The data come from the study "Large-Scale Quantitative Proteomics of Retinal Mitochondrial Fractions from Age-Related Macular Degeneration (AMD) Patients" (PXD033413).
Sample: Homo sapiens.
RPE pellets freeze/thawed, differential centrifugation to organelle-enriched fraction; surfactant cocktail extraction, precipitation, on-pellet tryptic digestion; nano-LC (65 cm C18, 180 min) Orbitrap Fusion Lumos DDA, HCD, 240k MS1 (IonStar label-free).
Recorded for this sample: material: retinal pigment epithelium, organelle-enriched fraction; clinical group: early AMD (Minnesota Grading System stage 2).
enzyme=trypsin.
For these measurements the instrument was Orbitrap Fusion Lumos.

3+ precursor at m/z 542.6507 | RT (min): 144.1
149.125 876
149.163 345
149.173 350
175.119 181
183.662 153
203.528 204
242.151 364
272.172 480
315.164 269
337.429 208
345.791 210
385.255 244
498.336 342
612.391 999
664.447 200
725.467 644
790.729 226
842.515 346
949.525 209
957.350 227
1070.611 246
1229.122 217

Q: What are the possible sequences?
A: NSLIQMTILNLLPR
Reliability: secure

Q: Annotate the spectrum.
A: y1 at 175.12; y2 at 272.17; y3 at 385.26; y4 at 498.34; y5 at 612.39; y6 at 725.47; b3 at 315.16; internal IQ at 242.15

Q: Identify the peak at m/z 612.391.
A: The ion at m/z 612.391 is y5, corresponding to the last 5 residues (NLLPR), charge 1+.